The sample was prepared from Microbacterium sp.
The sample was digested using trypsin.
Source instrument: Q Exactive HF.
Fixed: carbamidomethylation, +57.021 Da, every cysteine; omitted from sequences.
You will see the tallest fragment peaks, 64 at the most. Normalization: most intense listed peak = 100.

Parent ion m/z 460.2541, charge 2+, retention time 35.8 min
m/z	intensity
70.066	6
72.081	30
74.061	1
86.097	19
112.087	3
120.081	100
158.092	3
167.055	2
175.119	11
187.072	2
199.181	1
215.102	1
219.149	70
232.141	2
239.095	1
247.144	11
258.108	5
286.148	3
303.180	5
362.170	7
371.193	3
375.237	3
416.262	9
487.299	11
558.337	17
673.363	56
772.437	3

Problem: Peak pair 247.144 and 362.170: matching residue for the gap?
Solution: Difference 115.026, in line with aspartate (D) (residue mass 115.027).

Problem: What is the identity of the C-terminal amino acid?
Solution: Arginine, written R.

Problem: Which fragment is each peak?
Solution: y1 +R at 175.119; y2 +G at 232.141; y3 +A at 303.180; y4 +L at 416.262; y5 +A at 487.299; y6 +A at 558.337; y7 +D at 673.363; y8 +V at 772.437; b2 +FV at 247.144; b3 +D at 362.170; y1-NH3 at 158.092; y3-NH3 at 286.148; a2 at 219.149; internal DA at 187.072; internal VD at 215.102; internal DAA at 258.108; internal DAAL at 371.193; V immonium at 72.081; L/I immonium at 86.097; R-NH3 immonium at 112.087; F immonium at 120.081

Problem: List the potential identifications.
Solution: FVDAALAGR
P(correct): 99%

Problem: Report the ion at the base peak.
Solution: Ion: F immonium. m/z: 120.081. Corresponds to the immonium ion of phenylalanine.

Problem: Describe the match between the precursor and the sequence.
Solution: The error is +1.4 ppm, given a calculated m/z of 460.2534.